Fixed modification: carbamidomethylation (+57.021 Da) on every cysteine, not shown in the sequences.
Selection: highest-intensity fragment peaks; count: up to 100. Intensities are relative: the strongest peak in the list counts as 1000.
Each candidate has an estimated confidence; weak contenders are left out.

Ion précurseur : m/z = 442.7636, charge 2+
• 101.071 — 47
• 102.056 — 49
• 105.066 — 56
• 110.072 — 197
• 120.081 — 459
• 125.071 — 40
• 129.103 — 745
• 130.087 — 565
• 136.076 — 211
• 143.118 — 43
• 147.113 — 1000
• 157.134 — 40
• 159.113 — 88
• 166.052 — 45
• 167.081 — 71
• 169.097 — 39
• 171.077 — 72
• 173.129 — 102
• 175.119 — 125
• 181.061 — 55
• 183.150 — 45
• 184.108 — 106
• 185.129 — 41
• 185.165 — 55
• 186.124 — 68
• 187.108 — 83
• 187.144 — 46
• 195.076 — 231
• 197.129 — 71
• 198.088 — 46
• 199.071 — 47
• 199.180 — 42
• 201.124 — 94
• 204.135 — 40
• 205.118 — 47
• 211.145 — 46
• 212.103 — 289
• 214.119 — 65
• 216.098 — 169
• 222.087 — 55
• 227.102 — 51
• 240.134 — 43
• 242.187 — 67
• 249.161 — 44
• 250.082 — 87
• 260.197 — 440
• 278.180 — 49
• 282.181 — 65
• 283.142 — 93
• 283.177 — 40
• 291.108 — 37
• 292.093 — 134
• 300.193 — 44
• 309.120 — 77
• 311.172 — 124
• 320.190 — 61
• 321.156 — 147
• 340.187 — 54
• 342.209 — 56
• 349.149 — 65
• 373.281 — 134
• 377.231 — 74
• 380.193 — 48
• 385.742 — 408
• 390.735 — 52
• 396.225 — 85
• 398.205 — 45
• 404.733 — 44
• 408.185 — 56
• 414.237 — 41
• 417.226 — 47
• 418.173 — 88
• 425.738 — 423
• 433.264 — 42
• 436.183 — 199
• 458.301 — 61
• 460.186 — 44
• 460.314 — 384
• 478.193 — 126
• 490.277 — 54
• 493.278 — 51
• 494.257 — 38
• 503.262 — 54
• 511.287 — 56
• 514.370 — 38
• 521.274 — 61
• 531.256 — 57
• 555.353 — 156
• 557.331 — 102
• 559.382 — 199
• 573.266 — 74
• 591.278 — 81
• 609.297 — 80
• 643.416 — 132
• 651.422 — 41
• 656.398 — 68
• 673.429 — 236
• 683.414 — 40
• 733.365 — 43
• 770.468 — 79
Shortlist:
  NPNVSLIK (almost certain)
Modifications: none
Chemical formula: C39H69N11O12
Calculated monoisotopic mass: 883.5127 Da
Error: -0.1 ppm
Intensity explained: 47%
Specificity: one end was not made by the enzyme
Identified fragments: 147.113 is y1; 260.197 is y2; 373.281 is y3; 460.314 is y4; 559.382 is y5; 673.429 is y6; 385.742 is y7++; 212.103 is b2; 129.103 is y1-H2O; 130.087 is y1-NH3; 242.187 is y2-H2O; 656.398 is y6-NH3; 377.231 is y7-NH3++; 195.076 is b2-NH3; 309.120 is b3-NH3; 408.185 is b4-NH3; 184.108 is a2; 282.181 is VSL-H2O internal; 300.193 is VSL internal; 311.172 is PNV internal; 398.205 is PNVS internal; 414.237 is NVSL internal; 511.287 is PNVSL internal

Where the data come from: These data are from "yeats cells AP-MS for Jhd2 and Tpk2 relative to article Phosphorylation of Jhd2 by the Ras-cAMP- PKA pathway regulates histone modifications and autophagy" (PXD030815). The analysed material came from Saccharomyces cerevisiae. The study asks how glucose availability, via the Ras-cAMP-PKA pathway, regulates histone H3K4 trimethylation through phosphorylation of the demethylase Jhd2 by the PKA subunit Tpk2. Affinity purification-mass spectrometry of tagged Jhd2 and Tpk2 from yeast was used to find interacting proteins and to map Jhd2 phosphorylation sites (S321, S340). Experimental condition: material: affinity-purified protein complexes from cell lysate; medium: YPD rich medium; time: grown to OD600 1.0; extract: anti-FLAG or IgG bead affinity purification, on-bead trypsin digest. The sample was digested using trypsin. Setup: Q Exactive HF, HCD.